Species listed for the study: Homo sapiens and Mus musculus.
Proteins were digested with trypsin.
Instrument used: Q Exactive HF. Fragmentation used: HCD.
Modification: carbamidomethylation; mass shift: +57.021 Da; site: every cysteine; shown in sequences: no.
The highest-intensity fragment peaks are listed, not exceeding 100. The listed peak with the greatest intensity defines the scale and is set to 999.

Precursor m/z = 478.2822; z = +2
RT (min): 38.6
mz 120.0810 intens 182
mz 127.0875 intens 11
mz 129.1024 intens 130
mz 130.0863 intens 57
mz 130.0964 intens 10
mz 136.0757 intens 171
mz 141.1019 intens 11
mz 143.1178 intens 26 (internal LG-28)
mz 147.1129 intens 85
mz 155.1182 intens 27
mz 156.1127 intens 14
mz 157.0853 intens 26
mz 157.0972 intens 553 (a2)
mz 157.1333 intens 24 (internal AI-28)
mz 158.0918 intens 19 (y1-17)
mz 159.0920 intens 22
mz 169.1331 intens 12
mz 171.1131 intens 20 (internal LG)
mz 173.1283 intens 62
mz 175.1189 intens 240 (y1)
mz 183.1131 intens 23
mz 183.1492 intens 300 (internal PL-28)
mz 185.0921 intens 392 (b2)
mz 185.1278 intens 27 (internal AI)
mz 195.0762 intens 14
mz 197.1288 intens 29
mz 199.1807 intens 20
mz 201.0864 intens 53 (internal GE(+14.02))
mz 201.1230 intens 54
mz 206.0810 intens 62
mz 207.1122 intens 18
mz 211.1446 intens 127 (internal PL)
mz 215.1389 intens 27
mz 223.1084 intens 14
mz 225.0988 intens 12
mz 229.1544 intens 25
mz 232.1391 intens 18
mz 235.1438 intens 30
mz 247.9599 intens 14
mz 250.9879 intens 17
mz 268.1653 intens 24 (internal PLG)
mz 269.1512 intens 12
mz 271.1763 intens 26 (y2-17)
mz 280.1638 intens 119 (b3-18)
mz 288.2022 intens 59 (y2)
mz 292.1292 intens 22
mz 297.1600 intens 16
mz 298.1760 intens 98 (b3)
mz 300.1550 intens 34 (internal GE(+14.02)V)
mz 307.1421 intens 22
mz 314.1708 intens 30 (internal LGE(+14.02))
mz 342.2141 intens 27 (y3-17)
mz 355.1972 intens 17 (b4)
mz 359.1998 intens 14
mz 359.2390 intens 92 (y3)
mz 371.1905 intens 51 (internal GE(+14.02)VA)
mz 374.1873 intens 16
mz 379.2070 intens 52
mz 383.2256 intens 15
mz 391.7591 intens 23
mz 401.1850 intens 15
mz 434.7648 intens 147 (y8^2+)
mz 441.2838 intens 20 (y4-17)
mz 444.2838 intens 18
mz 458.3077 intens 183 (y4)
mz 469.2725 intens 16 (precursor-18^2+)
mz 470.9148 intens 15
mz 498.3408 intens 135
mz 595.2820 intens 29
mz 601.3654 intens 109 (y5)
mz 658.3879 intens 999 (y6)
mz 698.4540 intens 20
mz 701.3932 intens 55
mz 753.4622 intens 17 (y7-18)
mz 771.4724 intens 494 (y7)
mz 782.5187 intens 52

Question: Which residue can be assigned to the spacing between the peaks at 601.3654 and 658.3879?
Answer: The residue matching the gap of 57.0225 is glycine (G), residue mass 57.0215.

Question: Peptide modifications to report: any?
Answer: Yes. Modification entry: methylation on E5.

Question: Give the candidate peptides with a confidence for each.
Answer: SPLGE(+14.02)VAIR
Reliability: strong, 90%

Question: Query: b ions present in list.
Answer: b2, b3 and b4.